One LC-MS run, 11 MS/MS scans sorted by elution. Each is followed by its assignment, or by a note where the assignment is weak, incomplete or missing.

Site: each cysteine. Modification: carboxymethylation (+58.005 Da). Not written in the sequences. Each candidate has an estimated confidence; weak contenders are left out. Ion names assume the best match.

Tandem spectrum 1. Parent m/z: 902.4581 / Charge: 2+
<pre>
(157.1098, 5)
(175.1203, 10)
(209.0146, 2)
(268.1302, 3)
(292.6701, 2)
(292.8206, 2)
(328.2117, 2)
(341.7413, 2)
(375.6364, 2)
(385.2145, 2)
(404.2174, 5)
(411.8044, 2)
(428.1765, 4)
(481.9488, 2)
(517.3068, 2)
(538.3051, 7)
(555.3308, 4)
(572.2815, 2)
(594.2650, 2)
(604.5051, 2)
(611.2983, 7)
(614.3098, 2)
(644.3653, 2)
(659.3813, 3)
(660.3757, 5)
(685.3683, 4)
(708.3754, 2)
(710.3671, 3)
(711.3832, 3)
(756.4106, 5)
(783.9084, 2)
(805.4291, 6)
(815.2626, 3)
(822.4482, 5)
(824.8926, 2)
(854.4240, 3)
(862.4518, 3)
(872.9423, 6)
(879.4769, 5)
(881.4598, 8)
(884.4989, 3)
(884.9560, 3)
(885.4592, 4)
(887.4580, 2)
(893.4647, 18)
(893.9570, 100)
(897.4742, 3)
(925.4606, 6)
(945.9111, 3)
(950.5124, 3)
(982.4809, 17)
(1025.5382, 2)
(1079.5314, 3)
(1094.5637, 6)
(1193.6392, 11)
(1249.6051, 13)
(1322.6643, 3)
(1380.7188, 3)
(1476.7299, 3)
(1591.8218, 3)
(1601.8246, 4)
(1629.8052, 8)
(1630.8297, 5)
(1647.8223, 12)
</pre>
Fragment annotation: y1 +R 175.1203; y5 555.3308; y8 +PP(+15.99)G 822.4482; y9 +G 879.4769; y10 +A 950.5124; y12 +GS 1094.5637; y13 +V 1193.6392; y14 +E 1322.6643; y18 1647.8223; b6 611.2983; b7 +V 710.3671; b9 +GS 854.4240; b10 +A 925.4606; b11 +G 982.4809; b12 +P 1079.5314; b14 +P(+15.99)G 1249.6051; b18 1629.8052; y1-H2O 157.1098; y5-NH3 538.3051; y7-NH3 708.3754; y8-NH3 805.4291; y9-NH3 862.4518; y16-NH3 1476.7299; b6-NH3 594.2650; a18 1601.8246; parent-H2O++ 893.4647; parent-NH3++ 893.9570; int GPP(+15.99) 268.1302
Ranked matches:
1. RGPNGEVGSAGPP(+15.99)GPP(+15.99)GLR	70%

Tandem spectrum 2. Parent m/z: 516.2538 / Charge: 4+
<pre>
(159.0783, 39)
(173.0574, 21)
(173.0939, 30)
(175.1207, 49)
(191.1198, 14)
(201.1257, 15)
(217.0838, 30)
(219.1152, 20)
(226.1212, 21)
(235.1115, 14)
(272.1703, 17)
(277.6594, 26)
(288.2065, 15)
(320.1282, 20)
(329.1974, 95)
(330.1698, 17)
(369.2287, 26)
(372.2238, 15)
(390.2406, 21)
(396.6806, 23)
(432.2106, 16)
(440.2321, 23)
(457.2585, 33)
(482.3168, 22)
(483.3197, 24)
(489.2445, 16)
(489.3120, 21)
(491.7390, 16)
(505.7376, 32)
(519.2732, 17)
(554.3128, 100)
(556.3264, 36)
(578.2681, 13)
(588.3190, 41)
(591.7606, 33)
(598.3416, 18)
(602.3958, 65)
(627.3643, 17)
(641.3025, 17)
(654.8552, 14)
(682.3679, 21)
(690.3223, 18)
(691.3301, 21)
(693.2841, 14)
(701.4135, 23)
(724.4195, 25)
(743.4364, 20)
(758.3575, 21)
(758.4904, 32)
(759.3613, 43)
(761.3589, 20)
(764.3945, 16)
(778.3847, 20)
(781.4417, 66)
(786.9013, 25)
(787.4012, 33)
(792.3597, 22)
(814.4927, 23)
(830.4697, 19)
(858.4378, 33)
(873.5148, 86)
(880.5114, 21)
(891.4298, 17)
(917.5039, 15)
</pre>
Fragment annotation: y1 +R 175.1207; y2 +P 272.1703; y3 +G 329.1974; y4 +Q 457.2585; y5 +P 554.3128; y5++ 277.6594; y6 +Q 682.3679; y7 +V 781.4417; y8 +V 880.5114; y12++ 654.8552; y14++ +TM(+31.99) 786.9013; b2 +GD 173.0574; b3 +F 320.1282; b11++ 591.7606; b12++ +V 641.3025; y4-NH3 440.2321; y14-NH3++ 778.3847; y14++ iso1 787.4012
Ranked matches:
1. GDFAVTM(+31.99)HGPHVVQPQGPR	85%
Modified residues: dioxidation on M7
Mass error: +0.5 ppm
Explained intensity: 36%
Order taken from the database: G1-D2, A4-V5, T6-M7, H8-H11

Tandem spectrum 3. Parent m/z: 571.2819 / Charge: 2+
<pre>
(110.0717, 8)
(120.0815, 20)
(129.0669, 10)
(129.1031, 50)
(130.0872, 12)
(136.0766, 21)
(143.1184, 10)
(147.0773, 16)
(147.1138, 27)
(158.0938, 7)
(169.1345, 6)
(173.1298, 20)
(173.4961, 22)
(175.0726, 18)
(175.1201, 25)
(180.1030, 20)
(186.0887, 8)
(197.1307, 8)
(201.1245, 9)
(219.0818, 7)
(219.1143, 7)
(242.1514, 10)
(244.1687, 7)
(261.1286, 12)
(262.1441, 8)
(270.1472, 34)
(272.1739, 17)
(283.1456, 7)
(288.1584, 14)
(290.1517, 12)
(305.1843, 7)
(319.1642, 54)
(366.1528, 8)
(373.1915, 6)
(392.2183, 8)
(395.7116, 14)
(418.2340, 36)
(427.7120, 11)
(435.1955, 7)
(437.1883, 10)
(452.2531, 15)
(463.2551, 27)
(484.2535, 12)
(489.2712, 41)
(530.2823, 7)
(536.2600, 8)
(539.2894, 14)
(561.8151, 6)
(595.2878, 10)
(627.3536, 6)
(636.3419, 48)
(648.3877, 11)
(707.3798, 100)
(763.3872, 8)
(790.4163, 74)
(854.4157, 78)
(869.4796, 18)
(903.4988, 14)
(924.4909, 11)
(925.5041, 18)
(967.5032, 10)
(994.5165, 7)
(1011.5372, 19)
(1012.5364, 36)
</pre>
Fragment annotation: y1 +K 147.1138; y2 +N(+0.98) 262.1441; y3 +G 319.1642; y4 +V 418.2340; y5 +A 489.2712; y6 +F 636.3419; y7 +A 707.3798; y8 +M(+15.99) 854.4157; y8++ 427.7120; y9 +I 967.5032; y9++ 484.2535; b2 +SS 175.0726; b3 +I 288.1584; b4 +M(+15.99) 435.1955; y1-H2O 129.1031; y1-NH3 130.0872; y8-CH4SO 790.4163; y8-CH4SO++ 395.7116; y9-CH4SO 903.4988; y9-CH4SO++ 452.2531; b3-H2O 270.1472; a2 147.0773; parent-CH4SO++ 539.2894; int SI-CO 173.1298; int SI 201.1245; int M(+15.99)A 219.0818; int AF 219.1143; int IM(+15.99) 261.1286; int AFA 290.1517; int M(+15.99)AF 366.1528; int M(+15.99)AFA 437.1883; Imm-F 120.0815
Ranked matches:
1. SSIM(+15.99)AFAVGN(+0.98)K	99%
Modified residues: oxidation on M4 and deamidation on N10
Mass error: +0.6 ppm
Explained intensity: 67%
Order taken from the database: none

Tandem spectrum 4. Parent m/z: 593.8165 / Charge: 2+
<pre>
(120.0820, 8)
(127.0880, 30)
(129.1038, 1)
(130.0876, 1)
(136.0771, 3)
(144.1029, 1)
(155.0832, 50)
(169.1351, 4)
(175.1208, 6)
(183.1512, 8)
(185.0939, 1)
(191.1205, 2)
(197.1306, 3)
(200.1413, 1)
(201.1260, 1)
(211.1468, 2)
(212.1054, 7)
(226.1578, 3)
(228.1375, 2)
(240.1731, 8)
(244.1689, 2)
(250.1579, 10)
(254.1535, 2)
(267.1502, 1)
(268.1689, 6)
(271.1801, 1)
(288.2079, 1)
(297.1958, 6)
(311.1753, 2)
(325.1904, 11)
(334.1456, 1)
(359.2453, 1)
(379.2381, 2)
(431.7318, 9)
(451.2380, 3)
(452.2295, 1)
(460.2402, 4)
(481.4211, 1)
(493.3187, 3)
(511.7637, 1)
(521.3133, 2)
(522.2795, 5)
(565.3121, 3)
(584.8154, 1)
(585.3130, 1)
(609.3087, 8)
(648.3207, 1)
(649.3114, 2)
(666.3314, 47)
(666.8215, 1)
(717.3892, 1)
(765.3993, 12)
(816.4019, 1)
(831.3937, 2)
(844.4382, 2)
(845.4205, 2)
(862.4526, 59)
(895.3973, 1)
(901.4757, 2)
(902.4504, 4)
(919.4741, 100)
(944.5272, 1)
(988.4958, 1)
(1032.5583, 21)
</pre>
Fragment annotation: y1 +R 175.1208; y2 +L 288.2079; y3 +M(+31.99) 451.2380; y4 +A 522.2795; y5 +S 609.3087; y6 +G 666.3314; y7 +V 765.3993; y8 +P 862.4526; y8++ 431.7318; y9 +G 919.4741; y9++ 460.2402; y10 +I 1032.5583; y11++ +P 565.3121; b2 +GP 155.0832; b3 +I 268.1689; b4 +G 325.1904; b6 +PV 521.3133; y2-NH3 271.1801; y6-H2O 648.3207; y8-H2O 844.4382; y8-NH3 845.4205; y9-NH3 902.4504; b3-H2O 250.1579; a2 127.0880; a3 240.1731; a4 297.1958; a6 493.3187; parent-H2O++ 584.8154; parent-NH3++ 585.3130; int PV-CO 169.1351; int PI-CO 183.1512; int PV 197.1306; int PI 211.1468; int GPV 254.1535; int GPVG 311.1753
Ranked matches:
1. GPIGPVGSAM(+31.99)LR	90%
Modified residues: dioxidation on M10
Mass error: +0.7 ppm
Explained intensity: 89%
Order taken from the database: none

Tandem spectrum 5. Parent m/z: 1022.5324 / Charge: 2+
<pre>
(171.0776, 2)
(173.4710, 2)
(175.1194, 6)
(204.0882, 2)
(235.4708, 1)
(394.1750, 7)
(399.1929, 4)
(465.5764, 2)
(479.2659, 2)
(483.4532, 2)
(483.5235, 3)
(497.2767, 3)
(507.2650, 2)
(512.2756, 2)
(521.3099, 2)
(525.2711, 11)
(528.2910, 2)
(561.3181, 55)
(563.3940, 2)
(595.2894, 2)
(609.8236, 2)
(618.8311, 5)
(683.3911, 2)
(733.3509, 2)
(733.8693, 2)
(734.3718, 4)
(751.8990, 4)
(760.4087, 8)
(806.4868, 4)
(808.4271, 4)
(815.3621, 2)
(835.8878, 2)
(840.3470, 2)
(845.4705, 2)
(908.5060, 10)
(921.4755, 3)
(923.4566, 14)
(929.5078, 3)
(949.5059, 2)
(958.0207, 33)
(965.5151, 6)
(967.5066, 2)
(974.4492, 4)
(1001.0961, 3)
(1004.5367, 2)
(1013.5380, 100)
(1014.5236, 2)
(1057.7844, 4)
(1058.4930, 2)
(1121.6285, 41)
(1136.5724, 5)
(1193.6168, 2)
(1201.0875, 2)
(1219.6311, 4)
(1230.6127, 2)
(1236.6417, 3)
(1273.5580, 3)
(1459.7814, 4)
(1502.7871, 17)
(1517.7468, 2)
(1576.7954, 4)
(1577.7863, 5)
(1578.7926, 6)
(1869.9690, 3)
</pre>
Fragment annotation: y1 +R 175.1194; y6 528.2910; y10 908.5060; y12 +GR 1121.6285; y12++ 561.3181; y13 +D 1236.6417; y13++ 618.8311; y16++ +P(+15.99)GI 760.4087; y18++ +GL 845.4705; y20++ +PA 929.5078; y21++ +G 958.0207; b6 525.2711; b9 +P(+15.99)GI 808.4271; b10 +D 923.4566; b12 +GR 1136.5724; b21 1869.9690; y13-NH3 1219.6311; y13-H2O++ 609.8236; y16-NH3 1502.7871; y16-NH3++ 751.8990; y21-NH3++ 949.5059; b5-H2O 394.1750; b6-H2O 507.2650; a6 497.2767; parent-H2O++ 1013.5380; int P(+15.99)G 171.0776; int P(+15.99)GID 399.1929
Ranked matches:
1. EGPAGLP(+15.99)GIDGRP(+15.99)GPIGPAGAR	35%

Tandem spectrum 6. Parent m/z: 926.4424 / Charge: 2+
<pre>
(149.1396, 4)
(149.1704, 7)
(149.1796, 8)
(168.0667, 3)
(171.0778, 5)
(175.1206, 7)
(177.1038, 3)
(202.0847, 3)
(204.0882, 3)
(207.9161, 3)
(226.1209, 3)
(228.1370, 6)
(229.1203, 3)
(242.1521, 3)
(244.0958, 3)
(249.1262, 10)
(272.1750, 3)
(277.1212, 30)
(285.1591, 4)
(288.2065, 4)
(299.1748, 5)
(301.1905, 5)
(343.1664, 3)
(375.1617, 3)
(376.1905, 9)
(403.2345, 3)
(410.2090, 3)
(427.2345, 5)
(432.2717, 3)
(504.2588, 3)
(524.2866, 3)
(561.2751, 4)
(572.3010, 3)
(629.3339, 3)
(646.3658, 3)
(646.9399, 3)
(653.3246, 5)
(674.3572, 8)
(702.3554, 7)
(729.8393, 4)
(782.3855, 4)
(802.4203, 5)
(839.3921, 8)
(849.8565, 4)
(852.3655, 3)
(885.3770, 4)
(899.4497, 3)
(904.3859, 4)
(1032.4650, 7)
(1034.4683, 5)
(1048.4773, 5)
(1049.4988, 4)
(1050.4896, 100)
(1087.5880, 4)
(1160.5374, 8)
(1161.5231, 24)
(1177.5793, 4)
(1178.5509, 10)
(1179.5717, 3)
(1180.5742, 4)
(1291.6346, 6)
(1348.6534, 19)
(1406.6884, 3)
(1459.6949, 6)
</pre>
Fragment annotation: y4 524.2866; y5 +E 653.3246; y7 +GE 839.3921; y9 +PN 1050.4896; y10 +Q 1178.5509; y11 +L 1291.6346; y12 +G 1348.6534; b2 +FE 277.1212; b3 +V 376.1905; b5 +QG 561.2751; b6 +L 674.3572; b7 +Q 802.4203; y10-H2O 1160.5374; y10-NH3 1161.5231; y13-NH3 1459.6949; a2 249.1262; a6 646.3658; int QP 226.1209; int VQ 228.1370; int EV 229.1203; int LQ 242.1521; int VQG 285.1591; int QGL 299.1748; int QGLQ 427.2345
Ranked matches:
1. FEVQGLQPNGEEM(+31.99)TLK	85%
Modified residues: dioxidation on M13
Mass error: -1.0 ppm
Explained intensity: 64%
Order taken from the database: F1-E2, P8-N9, G10-E11, M13-K16

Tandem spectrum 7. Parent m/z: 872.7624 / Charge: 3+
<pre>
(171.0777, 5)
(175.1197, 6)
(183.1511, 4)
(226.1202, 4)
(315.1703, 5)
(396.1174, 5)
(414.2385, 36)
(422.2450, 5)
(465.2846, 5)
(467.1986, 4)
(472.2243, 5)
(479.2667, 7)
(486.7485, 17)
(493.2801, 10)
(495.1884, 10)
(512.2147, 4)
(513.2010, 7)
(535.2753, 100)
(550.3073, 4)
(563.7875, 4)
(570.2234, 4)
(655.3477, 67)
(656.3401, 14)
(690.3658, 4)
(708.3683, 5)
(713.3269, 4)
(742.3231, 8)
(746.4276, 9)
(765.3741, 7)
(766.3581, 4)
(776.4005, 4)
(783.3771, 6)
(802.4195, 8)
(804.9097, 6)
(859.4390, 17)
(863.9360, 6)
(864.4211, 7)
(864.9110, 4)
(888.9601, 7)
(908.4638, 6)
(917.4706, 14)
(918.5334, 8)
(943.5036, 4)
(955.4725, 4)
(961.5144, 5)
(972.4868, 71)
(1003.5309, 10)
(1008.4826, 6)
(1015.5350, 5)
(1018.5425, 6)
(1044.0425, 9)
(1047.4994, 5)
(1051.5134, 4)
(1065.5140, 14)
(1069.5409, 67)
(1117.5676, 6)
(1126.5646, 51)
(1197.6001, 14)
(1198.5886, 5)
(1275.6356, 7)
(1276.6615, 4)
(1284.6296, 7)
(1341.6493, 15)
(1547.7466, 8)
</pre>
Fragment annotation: y4 414.2385; y7 +P(+15.99)GA 655.3477; y8 +F 802.4195; y9 +G 859.4390; y10 +P(+15.99) 972.4868; y10++ 486.7485; y11 +P 1069.5409; y11++ 535.2753; y12 +G 1126.5646; y12++ 563.7875; y13 +A 1197.6001; y14 +S 1284.6296; y15 +G 1341.6493; y17++ +PI 776.4005; y18++ +G 804.9097; y20++ +PA 888.9601; y21++ +G 917.4706; y23++ +PV 1015.5350; y24++ +G 1044.0425; b9 783.3771; b12 +GPA 1008.4826; b13 +G 1065.5140; b15 +PI 1275.6356; b19 1547.7466; y10-NH3 955.4725; y21-H2O++ 908.4638; b6-H2O 512.2147; b6-NH3 513.2010; b7-NH3 570.2234; b13-H2O 1047.4994; int P(+15.99)G 171.0777; int GPA 226.1202; int PVGPA 422.2450; int PVGPAG 479.2667; int PAGPIG 493.2801
Ranked matches:
1. GNDGSVGPVGPAGPIGSAGPP(+15.99)GFP(+15.99)GAP(+15.99)GPK	70%

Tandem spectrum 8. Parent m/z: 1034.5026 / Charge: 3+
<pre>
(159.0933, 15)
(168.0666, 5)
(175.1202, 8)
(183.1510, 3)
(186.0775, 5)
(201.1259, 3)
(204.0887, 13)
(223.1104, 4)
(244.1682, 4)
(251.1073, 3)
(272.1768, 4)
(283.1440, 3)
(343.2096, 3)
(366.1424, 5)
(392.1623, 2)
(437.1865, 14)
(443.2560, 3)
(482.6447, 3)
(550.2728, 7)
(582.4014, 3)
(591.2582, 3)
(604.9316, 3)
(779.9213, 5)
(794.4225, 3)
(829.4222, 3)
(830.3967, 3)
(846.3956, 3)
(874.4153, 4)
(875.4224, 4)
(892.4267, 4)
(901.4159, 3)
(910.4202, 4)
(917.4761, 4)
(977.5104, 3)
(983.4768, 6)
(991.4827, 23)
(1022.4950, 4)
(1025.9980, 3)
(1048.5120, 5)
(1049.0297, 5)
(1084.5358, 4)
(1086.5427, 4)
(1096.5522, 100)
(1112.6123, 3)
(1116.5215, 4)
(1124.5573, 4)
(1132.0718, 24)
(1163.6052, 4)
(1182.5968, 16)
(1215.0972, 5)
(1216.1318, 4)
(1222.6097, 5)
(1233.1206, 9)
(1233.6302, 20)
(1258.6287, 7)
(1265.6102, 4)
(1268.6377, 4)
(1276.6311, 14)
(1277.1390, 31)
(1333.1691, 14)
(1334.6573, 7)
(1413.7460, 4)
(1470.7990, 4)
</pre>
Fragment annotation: y1 +R 175.1202; y13++ 779.9213; y16++ +P(+15.99)M(+15.99)M(+15.99) 983.4768; y18++ +P(+15.99)L 1096.5522; y19++ +A 1132.0718; y20++ +T 1182.5968; y21++ +T 1233.1206; y22++ +S 1276.6311; y23++ +L 1333.1691; b2 +SY 251.1073; b3 +W 437.1865; b4 +L 550.2728; b8-H2O 892.4267; a2 223.1104; int LS 201.1259; Imm-W 159.0933; y21++ iso1 1233.6302; y22++ iso1 1277.1390
Ranked matches:
1. SYWLSTTAP(+15.99)LP(+15.99)M(+15.99)M(+15.99)PVAEEEIRPYISR	15%
2. SYWLSTTAPLP(+15.99)M(+15.99)M(+15.99)PVAEEEIRP(+15.99)YISR	5%
3. SYWLSTTAPLPM(+15.99)M(+15.99)P(+15.99)VAEEEIRP(+15.99)YISR	5%

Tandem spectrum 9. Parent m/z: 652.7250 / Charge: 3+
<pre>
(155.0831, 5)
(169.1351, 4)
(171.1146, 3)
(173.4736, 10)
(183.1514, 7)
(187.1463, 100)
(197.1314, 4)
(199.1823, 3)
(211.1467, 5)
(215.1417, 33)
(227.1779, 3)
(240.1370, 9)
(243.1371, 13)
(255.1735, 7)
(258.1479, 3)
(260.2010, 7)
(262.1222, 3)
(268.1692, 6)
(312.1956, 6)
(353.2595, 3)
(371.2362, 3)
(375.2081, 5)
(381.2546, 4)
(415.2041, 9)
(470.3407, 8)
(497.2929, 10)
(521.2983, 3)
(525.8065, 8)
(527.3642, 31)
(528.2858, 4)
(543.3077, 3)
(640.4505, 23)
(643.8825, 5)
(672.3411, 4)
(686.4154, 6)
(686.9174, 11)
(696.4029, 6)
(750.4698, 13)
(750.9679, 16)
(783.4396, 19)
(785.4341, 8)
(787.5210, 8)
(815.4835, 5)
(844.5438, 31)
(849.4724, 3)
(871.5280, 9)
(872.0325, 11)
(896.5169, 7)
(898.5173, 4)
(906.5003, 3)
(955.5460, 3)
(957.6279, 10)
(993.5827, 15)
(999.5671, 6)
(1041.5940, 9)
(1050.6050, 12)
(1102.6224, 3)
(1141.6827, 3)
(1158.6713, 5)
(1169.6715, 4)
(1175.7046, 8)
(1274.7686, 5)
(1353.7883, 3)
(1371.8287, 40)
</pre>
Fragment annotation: y2 +IK 260.2010; y3++ +I 187.1463; y4 +P 470.3407; y5 +G 527.3642; y6 +L 640.4505; y7 +F 787.5210; y8 +G 844.5438; y9 +L 957.6279; y10 +W(+31.99) 1175.7046; y11 +V 1274.7686; y12 +P 1371.8287; y12++ 686.4154; y13++ +K 750.4698; y15++ +IE 871.5280; b2 +TI 215.1417; b8 999.5671; b10 +LG 1169.6715; y10-NH3 1158.6713; b2-H2O 197.1314; a10 1141.6827; int GP 155.0831; int LG 171.1146; int PI-CO 183.1514; int II-CO 199.1823; int PI 211.1467; int II 227.1779; int EK-H2O 240.1370; int IE 243.1371; int EK 258.1479; int LGP 268.1692; int IEK 371.2362; int GFLG 375.2081; int LGPI 381.2546; int PVW(+31.99) 415.2041; int PVW(+31.99)L 528.2858; y13++ iso1 750.9679; y15++ iso1 872.0325
Ranked matches:
1. TIIEKPVW(+31.99)LGFLGPIIK	90%
Modified residues: dioxidation on W8
Mass error: +1.8 ppm
Explained intensity: 72%
Order taken from the database: T1-I2, I3-E4, I16-K17

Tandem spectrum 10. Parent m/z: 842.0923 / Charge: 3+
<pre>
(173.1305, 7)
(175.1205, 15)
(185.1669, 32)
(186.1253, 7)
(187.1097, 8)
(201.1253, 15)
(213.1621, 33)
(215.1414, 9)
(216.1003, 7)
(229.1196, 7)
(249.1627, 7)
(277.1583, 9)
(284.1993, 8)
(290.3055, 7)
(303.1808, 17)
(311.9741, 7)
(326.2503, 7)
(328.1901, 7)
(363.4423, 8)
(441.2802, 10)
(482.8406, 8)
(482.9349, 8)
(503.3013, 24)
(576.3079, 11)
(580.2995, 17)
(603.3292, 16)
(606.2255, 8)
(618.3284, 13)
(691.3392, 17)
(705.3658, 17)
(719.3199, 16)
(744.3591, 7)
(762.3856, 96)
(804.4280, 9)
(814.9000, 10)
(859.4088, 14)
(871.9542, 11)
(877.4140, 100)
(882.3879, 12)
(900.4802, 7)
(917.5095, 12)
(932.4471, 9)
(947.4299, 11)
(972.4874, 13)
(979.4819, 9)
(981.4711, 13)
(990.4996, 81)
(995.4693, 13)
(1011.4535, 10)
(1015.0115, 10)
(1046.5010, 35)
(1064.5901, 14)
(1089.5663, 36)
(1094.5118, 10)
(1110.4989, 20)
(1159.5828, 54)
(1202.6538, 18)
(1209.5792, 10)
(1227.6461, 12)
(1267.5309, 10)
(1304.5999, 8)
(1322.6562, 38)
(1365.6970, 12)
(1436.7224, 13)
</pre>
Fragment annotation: y1 +R 175.1205; y3 +GA 303.1808; y5 +SI 503.3013; y6 +D 618.3284; y7 +S 705.3658; y8 +G 762.3856; y9 +D 877.4140; y10 +L 990.4996; y11 +V 1089.5663; y12 +L 1202.6538; b2 +IV 213.1621; b3 +L 326.2503; b4 +D 441.2802; b9 932.4471; b10 +N 1046.5010; b11 +I 1159.5828; b12 +Y 1322.6562; y9-H2O 859.4088; y10-H2O 972.4874; a2 185.1669; int SI-CO 173.1305; int SI 201.1253; int LD 229.1196; int IY-CO 249.1627; int IY 277.1583; int VLD 328.1901; int P(+15.99)SGSM(+15.99)N 606.2255
Ranked matches:
1. IVLDP(+15.99)SGSM(+15.99)NIYLVLDGSDSIGAR	70%

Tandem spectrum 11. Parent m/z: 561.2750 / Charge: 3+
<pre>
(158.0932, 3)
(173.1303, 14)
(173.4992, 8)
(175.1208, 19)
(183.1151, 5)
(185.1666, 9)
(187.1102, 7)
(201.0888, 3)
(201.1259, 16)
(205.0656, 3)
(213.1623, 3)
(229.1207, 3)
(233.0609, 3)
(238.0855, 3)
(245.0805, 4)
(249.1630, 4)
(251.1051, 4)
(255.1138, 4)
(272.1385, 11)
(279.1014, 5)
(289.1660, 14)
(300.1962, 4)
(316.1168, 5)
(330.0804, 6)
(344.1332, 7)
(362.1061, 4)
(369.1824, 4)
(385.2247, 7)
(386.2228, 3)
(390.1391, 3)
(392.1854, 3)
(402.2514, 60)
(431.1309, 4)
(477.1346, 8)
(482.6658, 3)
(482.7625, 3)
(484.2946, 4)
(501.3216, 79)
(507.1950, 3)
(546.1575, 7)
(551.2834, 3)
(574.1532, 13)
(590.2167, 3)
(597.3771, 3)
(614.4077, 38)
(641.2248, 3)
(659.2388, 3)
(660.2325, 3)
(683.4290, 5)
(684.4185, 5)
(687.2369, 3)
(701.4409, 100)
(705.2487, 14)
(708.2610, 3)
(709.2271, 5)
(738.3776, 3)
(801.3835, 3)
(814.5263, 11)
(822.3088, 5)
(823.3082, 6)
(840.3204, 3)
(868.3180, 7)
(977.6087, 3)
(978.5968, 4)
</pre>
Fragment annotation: y1 +R 175.1208; y2 +N 289.1660; y3 +L 402.2514; y4 +V 501.3216; y5 +L 614.4077; y6 +S 701.4409; y7 +L 814.5263; b2 +(+27.99)-LS 229.1207; b3 +C 390.1391; b5 +AE 590.2167; b6 +D 705.2487; b7 +Y 868.3180; y1-NH3 158.0932; y2-NH3 272.1385; y3-NH3 385.2247; y4-NH3 484.2946; y5-NH3 597.3771; y6-H2O 683.4290; y6-NH3 684.4185; b6-H2O 687.2369; a2 201.1259; a7 840.3204; int LV-CO 185.1666; int AE 201.0888; int CA-CO 205.0656; int LV 213.1623; int CA 233.0609; int ED 245.0805; int DY-CO 251.1051; int DY 279.1014; int SLV 300.1962; int AED 316.1168; int CAE 362.1061; int DYL 392.1854; int CAED 477.1346
Ranked matches:
1. (+27.99)-LSCAEDYLSLVLNR	55%
2. LS(+27.99)CAEDYLSLVLNR	15%

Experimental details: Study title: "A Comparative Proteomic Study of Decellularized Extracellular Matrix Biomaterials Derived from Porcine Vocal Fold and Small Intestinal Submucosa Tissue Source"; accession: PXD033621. In terms of species, the sample is from Sus scrofa. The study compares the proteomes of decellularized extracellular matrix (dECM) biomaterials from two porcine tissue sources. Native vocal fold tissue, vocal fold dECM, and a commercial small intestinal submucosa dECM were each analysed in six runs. Sample conditions: material: small intestinal submucosa; treatment: decellularized (commercial). The protease here was trypsin. Instrument: Orbitrap Fusion.